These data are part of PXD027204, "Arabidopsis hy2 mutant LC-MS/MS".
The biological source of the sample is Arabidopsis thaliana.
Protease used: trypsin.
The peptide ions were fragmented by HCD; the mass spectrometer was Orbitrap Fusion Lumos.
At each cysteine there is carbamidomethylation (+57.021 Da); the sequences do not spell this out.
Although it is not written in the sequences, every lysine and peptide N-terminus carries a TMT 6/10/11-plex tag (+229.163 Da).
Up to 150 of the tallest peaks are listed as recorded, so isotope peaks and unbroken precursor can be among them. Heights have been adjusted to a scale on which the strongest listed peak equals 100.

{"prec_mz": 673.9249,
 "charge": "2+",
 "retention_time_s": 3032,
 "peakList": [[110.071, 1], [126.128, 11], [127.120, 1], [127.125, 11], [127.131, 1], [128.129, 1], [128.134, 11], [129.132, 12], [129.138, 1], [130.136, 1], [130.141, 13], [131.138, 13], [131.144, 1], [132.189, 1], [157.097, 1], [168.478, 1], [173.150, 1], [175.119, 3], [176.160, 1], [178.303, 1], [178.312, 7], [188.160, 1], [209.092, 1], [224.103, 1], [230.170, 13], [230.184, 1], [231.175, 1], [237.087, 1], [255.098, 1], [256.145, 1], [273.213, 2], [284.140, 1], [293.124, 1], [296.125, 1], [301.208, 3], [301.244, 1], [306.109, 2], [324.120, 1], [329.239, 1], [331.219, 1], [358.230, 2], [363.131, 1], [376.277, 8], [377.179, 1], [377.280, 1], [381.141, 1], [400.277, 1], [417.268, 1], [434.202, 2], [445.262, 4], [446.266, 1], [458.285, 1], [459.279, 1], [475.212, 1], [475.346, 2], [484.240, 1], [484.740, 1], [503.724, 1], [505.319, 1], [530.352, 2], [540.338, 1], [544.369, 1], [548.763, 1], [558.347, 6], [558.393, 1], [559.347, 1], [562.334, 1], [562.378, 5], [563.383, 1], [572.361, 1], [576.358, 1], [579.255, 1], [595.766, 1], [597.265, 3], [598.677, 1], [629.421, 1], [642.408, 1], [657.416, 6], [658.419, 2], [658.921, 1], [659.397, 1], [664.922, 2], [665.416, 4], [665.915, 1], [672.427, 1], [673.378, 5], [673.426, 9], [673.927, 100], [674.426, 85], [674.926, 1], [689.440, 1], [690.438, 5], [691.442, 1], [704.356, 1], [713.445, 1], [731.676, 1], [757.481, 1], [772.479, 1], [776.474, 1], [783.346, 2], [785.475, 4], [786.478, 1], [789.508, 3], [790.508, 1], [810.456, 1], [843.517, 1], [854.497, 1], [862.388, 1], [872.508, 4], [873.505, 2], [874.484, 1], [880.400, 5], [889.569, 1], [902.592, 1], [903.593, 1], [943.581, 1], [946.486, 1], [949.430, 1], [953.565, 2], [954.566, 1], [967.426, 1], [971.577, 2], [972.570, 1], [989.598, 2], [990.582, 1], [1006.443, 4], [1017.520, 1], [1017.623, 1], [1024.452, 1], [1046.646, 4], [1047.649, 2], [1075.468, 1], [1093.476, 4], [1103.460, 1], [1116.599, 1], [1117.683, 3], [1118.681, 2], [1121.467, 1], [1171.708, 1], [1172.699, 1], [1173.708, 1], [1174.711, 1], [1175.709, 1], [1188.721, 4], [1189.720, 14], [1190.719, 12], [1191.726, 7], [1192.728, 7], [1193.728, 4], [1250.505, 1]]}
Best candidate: AGSLVQSVK
Estimated probability: 99%
Mods: only the fixed ones; Calculated mass: 1345.8335 Da; Cleavages seen: 8 of 8; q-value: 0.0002; Residues whose order the peaks leave open: none
Assignments:
126.128 reporter ion
127.120 reporter ion
127.125 reporter ion
127.131 reporter ion
128.129 reporter ion
128.134 reporter ion
129.132 reporter ion
129.138 reporter ion
130.136 reporter ion
130.141 reporter ion
131.138 reporter ion
131.144 reporter ion
230.170 intact tag
231.175 intact tag isotope
273.213 a1
301.208 b1
358.230 b2
376.277 y1
377.280 y1 isotope
417.268 a3
445.262 b3
446.266 b3 isotope
475.346 y2
530.352 a4
540.338 b4-H2O
544.369 y3-H2O
558.347 b4
559.347 b4 isotope
562.378 y3
563.383 y3 isotope
629.421 a5
657.416 b5
658.419 b5 isotope
664.922 precursor-H2O 2+
665.416 precursor-NH3 2+
665.915 precursor-NH3 2+ isotope
672.427 y4-H2O
673.927 precursor 2+
674.426 precursor 2+ isotope
674.926 precursor 2+ 2nd isotope
690.438 y4
691.442 y4 isotope
757.481 a6
772.479 y5-NH3
785.475 b6
786.478 b6 isotope
789.508 y5
790.508 y5 isotope
854.497 b7-H2O
872.508 b7
873.505 b7 isotope
902.592 y6
903.593 y6 isotope
943.581 a8
953.565 b8-H2O
954.566 b8-H2O isotope
971.577 b8
1046.646 y8
1047.649 y8 isotope
Apparently also in the isolation window: TQLSLAEK/2 at m/z 674.42, with b2 459.279, y2 505.319, b3 572.361, y3 576.358, b4 659.397, y4 689.440, y5 776.474, b6 843.517, y7 1017.623